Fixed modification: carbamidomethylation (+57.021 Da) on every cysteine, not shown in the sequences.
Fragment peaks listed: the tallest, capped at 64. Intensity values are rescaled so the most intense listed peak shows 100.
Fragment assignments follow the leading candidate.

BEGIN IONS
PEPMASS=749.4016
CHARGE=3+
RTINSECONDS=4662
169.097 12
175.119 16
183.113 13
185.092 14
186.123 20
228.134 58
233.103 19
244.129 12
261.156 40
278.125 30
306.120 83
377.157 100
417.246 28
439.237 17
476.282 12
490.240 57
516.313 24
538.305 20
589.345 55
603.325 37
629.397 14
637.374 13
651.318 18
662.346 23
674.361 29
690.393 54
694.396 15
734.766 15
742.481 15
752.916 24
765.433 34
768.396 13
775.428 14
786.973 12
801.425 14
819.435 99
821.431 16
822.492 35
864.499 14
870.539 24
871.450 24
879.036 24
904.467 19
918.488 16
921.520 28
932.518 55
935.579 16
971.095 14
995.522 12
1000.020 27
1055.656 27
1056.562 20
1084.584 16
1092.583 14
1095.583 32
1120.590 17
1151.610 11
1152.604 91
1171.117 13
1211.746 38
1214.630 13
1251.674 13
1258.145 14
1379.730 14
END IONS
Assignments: 175.119 -> y1 +R, 589.345 -> y5, 690.393 -> y6 +T, 819.435 -> y7 +E, 932.518 -> y8 +I, 1095.583 -> y9 +Y, 1152.604 -> y10 +G, 1251.674 -> y11 +V, 1379.730 -> y13 +GA, 768.396 -> b7, 995.522 -> b10 +VGA, 1151.610 -> b12 +VG, 801.425 -> y7-H2O, 651.318 -> b6-H2O, 228.134 -> internal VGA, 439.237 -> internal PPMI, 538.305 -> internal PPMIV, 637.374 -> internal PPMIVV
Peptide call: ETPPMIVVGAVGYIETPFGLR - 99%
Mods: none
Monoisotopic mass: 2245.1817 Da
Mass error: +0.6 ppm
Bonds covered: 10 of 20
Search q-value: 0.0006
Observed mass: 2245.183 Da
Stretches of unproven order: E1-V7, G9-A10, P17-L20

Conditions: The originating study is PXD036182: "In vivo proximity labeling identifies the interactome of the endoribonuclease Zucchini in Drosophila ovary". The biological source of the sample is Drosophila melanogaster. Recorded for this sample: material: ovary; genotype: transgenic Zucchini-TurboID; treatment: bait: Zucchini-TurboID; extract: streptavidin-enriched biotinylated peptides. Cleavage enzyme: trypsin. Instrument and fragmentation method: Orbitrap Eclipse, HCD.